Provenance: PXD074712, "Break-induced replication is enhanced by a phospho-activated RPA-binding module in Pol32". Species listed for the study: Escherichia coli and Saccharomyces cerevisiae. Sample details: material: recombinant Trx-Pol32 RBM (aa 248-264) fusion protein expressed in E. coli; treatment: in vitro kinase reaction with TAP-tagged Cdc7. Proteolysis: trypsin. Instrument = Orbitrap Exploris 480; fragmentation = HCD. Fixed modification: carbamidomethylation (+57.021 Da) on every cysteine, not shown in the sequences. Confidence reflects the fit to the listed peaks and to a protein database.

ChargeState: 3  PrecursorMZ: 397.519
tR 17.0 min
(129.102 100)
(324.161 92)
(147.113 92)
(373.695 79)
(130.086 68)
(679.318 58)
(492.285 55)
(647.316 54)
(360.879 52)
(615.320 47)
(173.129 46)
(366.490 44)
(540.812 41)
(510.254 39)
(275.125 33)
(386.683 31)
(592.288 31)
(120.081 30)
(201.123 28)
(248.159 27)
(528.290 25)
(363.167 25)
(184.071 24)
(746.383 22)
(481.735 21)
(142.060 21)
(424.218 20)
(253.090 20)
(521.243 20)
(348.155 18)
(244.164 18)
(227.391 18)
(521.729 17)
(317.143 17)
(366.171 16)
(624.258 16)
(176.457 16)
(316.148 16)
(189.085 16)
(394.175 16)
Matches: {"NNDTVHDFTK": "99%"}
Calculated mass: 1189.5364 Da
Intensity explained: 46%
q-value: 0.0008
Protein: Cytosol non-specific dipeptidase (pepD, P15288)
Position in protein: 84-93
Order not shown by the fragments: D7-F8
Assignments:
m/z 129.102: y1-H2O+
m/z 324.161: y5++
m/z 147.113: y1+
m/z 373.695: y6++
m/z 130.086: y1-NH3+
m/z 647.316: y5+
m/z 510.254: y4+
m/z 120.081: imm(F)
m/z 248.159: y2+
m/z 746.383: y6+
m/z 481.735: y8++
m/z 424.218: y7++
m/z 316.148: internal DTV